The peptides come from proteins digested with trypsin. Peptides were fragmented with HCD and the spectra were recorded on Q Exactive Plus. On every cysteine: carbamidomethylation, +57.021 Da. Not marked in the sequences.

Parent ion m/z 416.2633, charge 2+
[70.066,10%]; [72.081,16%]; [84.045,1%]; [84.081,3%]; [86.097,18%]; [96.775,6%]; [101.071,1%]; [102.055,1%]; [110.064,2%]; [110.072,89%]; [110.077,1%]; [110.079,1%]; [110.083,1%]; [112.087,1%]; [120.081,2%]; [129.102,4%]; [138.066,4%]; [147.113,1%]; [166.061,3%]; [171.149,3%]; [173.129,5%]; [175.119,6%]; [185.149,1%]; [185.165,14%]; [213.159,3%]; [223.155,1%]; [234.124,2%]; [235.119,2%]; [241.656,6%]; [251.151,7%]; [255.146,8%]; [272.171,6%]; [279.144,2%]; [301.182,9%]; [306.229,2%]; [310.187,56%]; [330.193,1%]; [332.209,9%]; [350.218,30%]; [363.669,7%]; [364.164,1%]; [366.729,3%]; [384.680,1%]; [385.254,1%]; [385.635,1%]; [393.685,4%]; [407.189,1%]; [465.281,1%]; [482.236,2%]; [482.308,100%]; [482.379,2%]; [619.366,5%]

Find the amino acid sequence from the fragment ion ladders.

Precursor: m/z 416.2633; charge: 2+; neutral mass: 830.512 Da.

The y ions, taken from the C-terminus, build up from water plus a proton (19.018):
y1 175.119: +156.101 = R
y2 272.171: +97.052 = P
y3 385.254: +113.083 = L/I
y4 482.308: +97.054 = P
y5 619.366: +137.058 = H
Step from the last y ion to MH+: 212.15 = a gap that could be L/I + V

b series, N-terminal end first, starting from the mass of a proton (1.007):
b2 213.159: +212.152 = a gap that could be L/I + V
b3 350.218: +137.059 = H

Putting the steps together: [212.152]HPLPR. This is not a full sequence. Each L may be isoleucine.

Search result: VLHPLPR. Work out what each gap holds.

VL accounts for the 212.152 gap (calc. 212.152).
Whole peptide: calculated 830.513 Da, measured 830.512.

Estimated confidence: 0.99
Interpreted peaks: imm(P) 70.066, imm(V) 72.081, imm(L/I) 86.097, imm(H) 110.072, imm(R-NH3) 112.087, y(1)+ 175.119, a(2)+ 185.165, b(2)+ 213.159, int. LH-CO 223.155, int. HP 235.119, y(4)++ 241.656, int. LH 251.151, y(2)-NH3+ 255.146, y(2)+ 272.171, y(5)++ 310.187, b(3)-H2O+ 332.209, b(3)+ 350.218, y(6)++ 366.729, y(3)+ 385.254, y(4)-NH3+ 465.281, y(4)+ 482.308, y(5)+ 619.366